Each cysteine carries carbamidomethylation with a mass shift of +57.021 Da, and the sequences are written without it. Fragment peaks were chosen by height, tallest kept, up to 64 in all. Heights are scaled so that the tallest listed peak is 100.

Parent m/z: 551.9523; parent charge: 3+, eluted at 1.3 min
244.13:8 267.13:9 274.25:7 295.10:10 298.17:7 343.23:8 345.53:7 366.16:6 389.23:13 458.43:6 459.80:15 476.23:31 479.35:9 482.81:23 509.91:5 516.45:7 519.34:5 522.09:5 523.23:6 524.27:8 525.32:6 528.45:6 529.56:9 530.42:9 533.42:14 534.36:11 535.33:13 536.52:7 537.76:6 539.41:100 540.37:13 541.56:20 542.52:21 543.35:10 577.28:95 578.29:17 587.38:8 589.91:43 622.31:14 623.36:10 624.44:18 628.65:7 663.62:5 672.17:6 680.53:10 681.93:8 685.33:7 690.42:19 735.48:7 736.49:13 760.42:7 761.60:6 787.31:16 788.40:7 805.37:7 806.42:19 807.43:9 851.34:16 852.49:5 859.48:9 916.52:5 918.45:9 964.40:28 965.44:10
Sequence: IYQM(ox)LADLITSDVR
How sure: very strong, 98%
PTMs: oxidation on M4 | Chemical formula: C72H120N18O24S | Theoretical neutral mass: 1652.8444 Da | Bond coverage: 7 of 13 | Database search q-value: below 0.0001 | Residues the ladder does not order: I1-A6, V13-R14
Peak identities: 274.25 y2 | 389.23 y3 | 476.23 y4 | 577.28 y5 | 690.42 y6 | 918.45 y8 | 459.80 y8²⁺ | 736.49 b6 | 851.34 b7 | 964.40 b8 | 482.81 b8²⁺ | 539.41 b9²⁺ | 589.91 b10²⁺ | 680.53 y12-H2O²⁺ | 530.42 b9-H2O²⁺ | 624.44 b11-H2O²⁺ | 681.93 b12-H2O²⁺ | 524.27 a4 | 578.29 y5 13C | 852.49 b7 13C | 965.44 b8 13C

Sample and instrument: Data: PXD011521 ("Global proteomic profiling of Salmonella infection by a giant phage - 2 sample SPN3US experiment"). Enzyme: trypsin. The spectra were recorded on LTQ Orbitrap Velos. Fragment tolerance: 0.5 m/z.